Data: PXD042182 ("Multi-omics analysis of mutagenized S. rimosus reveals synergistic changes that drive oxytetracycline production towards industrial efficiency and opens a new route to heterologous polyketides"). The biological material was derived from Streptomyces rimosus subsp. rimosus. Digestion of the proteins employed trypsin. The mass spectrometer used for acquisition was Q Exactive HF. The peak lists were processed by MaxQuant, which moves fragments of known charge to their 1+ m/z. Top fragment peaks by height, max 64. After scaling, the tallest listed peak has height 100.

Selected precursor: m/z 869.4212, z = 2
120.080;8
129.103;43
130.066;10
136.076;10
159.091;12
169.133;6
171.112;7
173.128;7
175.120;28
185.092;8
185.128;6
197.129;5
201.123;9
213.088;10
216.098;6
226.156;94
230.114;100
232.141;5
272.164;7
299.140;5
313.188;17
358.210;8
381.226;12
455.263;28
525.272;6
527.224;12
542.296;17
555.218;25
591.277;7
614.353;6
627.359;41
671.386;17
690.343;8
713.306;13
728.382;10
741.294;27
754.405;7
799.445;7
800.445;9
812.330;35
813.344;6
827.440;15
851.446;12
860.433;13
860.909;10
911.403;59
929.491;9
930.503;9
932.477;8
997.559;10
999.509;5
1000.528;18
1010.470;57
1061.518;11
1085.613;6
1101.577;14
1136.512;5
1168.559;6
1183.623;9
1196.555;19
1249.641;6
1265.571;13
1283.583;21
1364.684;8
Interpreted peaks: 230.11 y_2, 358.21 y_3, 455.26 y_4, 542.30 y_5, 728.38 y_6, 827.44 y_7, 997.56 y_9, 1183.62 y_10, 216.10 b_3, 555.22 b_6, 741.29 b_7, 812.33 b_8, 911.40 b_9, 1010.47 b_10, 1196.56 b_11, 1283.58 b_12, 213.09 y_2-NH3, 525.27 y_5-NH3, 1265.57 b_12-H2O, 527.22 a_6, 713.31 a_7, 1168.56 a_11, 860.91 parent-NH3(2+), 171.11 AV internal, 185.09 SP internal, 226.16 PK internal, 313.19 SPK internal, 159.09 imm. W
Likeliest peptide: SGASDHWAVVWSPKPN
Reliability: high, 99%
Modifications: none
Molecular formula: C79H112N22O23
Calculated monoisotopic mass: 1736.8271 Da
Mass error: +0.4 ppm
Bond coverage: 10 of 15
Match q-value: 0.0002
From protein: Endonuclease/exonuclease/phosphatase domain-containing protein (SRIMR7_03670, A0ABY3YUZ6)
Species: Streptomyces rimosus
Observed mass: 1736.828 Da
Order not fixed by the main ion series: S1-A3, S4-H6, P15-N16